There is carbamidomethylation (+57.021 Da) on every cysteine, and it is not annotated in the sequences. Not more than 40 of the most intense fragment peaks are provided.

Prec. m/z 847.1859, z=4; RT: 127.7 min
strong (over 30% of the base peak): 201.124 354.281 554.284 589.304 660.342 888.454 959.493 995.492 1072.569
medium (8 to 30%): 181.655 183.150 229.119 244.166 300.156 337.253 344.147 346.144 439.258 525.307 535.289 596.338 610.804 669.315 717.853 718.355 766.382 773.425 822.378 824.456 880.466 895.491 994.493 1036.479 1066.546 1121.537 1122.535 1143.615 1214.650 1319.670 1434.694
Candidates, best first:
1) EVAVDVASHSPQVDPILDDLAAALADIAPM(+15.99)TPK | 0.98
Modifications: oxidation on M30 | Backbone bonds with an ion: 17 of 32 | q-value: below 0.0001 | Organism: Mycobacterium tuberculosis | Neutral mass: 3384.714 Da | Residues the ladder does not order: E1-V2, V4-S10, P11-Q12, I16-D19, L20-A21, P29-T31, P32-K33
Matched peaks: a2 201.124 | b2 229.119 | y2 244.166 | b3 300.156 | internal LDD 344.147 | internal PM(+15.99)T 346.144 | internal DPIL 439.258 | y5-CH4SO 525.307 | internal PILDD 554.284 | y5 589.304 | b12^2 610.804 | y6 660.342 | b14^2 717.853 | b14^2 iso1 718.355 | b15^2 766.382 | y7 773.425 | y8-CH4SO 824.456 | y8 888.454 | y9-CH4SO 895.491 | y9 959.493 | b19^2 994.493 | b10 995.492 | y10 1072.569 | y11 1143.615 | y12 1214.650 | b13 1319.670 | b14 1434.694

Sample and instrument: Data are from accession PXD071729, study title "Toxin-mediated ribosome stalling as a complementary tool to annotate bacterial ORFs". Source organism: Mycobacterium tuberculosis H37Rv. The peptides result from digestion with trypsin. MS/MS acquired on Orbitrap Eclipse.